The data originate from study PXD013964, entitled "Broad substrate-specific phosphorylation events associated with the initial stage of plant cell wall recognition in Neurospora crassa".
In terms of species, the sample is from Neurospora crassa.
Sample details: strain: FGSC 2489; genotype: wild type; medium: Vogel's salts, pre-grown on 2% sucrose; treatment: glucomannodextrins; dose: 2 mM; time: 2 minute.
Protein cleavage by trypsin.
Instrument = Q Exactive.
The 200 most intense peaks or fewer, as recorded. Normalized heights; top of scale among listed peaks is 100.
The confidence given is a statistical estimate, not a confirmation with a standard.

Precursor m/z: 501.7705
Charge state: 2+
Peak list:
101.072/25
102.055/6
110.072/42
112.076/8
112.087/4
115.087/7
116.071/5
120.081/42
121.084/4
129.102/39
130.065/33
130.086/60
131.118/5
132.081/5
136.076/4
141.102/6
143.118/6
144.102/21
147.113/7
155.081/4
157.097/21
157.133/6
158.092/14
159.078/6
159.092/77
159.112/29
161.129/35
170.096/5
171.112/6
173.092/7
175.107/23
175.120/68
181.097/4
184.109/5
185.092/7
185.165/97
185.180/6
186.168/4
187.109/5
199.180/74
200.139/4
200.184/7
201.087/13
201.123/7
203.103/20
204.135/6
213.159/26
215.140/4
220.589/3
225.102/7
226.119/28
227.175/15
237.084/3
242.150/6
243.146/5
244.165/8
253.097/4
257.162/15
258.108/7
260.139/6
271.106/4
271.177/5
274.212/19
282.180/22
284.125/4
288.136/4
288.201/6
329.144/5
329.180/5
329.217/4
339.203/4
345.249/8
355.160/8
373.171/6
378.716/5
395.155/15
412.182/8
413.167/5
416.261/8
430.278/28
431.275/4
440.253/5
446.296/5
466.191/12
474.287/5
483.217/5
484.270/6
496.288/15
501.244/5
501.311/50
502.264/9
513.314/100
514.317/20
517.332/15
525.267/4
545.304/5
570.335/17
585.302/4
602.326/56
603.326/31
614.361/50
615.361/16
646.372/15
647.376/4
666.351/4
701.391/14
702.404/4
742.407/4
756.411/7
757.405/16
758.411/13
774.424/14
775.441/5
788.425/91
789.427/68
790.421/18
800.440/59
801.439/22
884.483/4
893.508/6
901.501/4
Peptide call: TTWTPQLR [0.99]
Modified residues: none; Molecular formula: C45H71N13O13; Monoisotopic mass: 1001.5294 Da; Precursor mass error: -3.0 ppm; Intensity explained: 28%
Peak assignments: 513.31 y4; 159.09 Imm-W; 175.12 y1; 800.44 y6; 614.36 y5; 101.07 Imm-Q; 175.11 a2; 801.44 y6 iso1; 514.32 y4 iso1; 203.10 b2; 615.36 y5 iso1; 496.29 y4-NH3; 257.16 y4++; 158.09 y1-NH3; 416.26 y3; 185.09 b2-H2O; 288.20 y2; 271.18 y2-NH3; 440.25 TPQL internal; 901.50 y7; 112.09 Imm-R-NH3; 339.20 PQL internal